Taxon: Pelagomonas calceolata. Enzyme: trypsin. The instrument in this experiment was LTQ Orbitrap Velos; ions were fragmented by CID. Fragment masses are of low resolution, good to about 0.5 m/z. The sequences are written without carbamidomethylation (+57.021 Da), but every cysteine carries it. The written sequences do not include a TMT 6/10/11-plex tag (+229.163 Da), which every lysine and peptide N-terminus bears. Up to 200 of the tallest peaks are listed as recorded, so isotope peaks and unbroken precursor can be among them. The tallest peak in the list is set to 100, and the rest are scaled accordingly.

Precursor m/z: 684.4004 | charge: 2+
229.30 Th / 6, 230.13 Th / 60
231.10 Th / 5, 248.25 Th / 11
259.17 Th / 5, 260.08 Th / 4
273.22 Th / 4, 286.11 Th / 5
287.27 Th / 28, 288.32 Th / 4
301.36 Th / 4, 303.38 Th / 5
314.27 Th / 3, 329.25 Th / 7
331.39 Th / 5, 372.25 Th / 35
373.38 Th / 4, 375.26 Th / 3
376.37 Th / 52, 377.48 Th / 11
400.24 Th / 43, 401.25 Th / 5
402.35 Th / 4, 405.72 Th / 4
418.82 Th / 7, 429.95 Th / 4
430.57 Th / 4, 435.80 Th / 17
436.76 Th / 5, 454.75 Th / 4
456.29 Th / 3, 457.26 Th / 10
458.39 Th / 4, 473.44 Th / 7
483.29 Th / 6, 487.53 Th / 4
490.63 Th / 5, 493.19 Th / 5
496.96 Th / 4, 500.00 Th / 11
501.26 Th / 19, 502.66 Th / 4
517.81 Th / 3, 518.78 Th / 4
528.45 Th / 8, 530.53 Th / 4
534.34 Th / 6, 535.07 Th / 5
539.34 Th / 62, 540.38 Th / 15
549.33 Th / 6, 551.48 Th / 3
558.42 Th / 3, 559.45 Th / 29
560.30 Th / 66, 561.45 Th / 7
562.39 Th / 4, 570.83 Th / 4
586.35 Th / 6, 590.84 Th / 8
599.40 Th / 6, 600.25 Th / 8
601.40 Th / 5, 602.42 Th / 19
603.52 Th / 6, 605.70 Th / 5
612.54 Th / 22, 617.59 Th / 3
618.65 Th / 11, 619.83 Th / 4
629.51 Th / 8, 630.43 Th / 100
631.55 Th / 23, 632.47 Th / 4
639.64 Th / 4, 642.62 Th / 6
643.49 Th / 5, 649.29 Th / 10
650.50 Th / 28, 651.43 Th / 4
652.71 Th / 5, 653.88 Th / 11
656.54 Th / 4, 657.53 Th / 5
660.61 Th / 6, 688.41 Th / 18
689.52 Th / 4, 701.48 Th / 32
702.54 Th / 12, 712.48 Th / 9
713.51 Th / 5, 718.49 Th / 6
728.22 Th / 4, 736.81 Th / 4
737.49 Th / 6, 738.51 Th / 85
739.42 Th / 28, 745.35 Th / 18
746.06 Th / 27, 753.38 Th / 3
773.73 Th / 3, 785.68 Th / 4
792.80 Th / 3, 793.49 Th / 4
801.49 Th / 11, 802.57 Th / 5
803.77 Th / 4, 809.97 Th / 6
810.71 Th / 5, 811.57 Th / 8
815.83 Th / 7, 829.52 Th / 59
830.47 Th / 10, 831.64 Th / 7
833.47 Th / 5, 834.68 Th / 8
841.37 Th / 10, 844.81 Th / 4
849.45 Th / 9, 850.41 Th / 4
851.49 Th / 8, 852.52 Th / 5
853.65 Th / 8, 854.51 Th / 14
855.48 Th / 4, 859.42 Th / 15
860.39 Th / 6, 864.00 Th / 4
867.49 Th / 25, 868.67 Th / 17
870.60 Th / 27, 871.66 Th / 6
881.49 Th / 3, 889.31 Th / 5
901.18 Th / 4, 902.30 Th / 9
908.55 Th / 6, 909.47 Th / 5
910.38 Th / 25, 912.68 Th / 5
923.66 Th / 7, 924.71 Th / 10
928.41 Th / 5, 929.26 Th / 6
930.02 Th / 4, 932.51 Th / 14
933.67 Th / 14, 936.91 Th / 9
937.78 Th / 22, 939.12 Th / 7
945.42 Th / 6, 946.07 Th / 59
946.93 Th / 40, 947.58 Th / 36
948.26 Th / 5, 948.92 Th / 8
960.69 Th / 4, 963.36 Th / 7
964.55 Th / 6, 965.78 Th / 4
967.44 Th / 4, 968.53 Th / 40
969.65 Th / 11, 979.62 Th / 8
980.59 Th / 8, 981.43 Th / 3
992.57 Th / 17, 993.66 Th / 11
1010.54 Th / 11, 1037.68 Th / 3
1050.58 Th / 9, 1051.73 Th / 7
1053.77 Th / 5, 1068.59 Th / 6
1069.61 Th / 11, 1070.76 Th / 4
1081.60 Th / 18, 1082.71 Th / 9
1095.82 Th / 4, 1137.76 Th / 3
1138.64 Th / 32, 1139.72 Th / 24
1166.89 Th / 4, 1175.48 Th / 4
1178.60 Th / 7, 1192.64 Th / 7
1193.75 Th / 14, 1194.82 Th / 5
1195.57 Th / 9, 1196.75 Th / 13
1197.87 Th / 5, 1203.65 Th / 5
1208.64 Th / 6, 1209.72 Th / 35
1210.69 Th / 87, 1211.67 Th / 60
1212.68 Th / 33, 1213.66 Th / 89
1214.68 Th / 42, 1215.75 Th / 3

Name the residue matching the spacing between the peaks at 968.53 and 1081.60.
The peaks are 113.07 apart, matching leucine or isoleucine (L/I) with residue mass 113.08.

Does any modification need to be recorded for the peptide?
No, there is none to report.

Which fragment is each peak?
m/z 376.37: y1
m/z 539.34: y2
m/z 738.51: y4
m/z 867.49: y5
m/z 968.53: y6
m/z 1081.60: y7
m/z 287.27: b1
m/z 400.24: b2
m/z 501.26: b3
m/z 630.43: b4
m/z 701.48: b5
m/z 829.52: b6
m/z 992.57: b7
m/z 372.25: a2
m/z 473.44: a3
m/z 602.42: a4
m/z 801.49: a6
m/z 377.48: y1 isotope
m/z 401.25: b2 isotope
m/z 540.38: y2 isotope
m/z 631.55: b4 isotope
m/z 702.54: b5 isotope
m/z 739.42: y4 isotope
m/z 830.47: b6 isotope
m/z 868.67: y5 isotope
m/z 969.65: y6 isotope
m/z 993.66: b7 isotope
m/z 1082.71: y7 isotope

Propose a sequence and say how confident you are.
GLTEAQYK (confidence 0.99)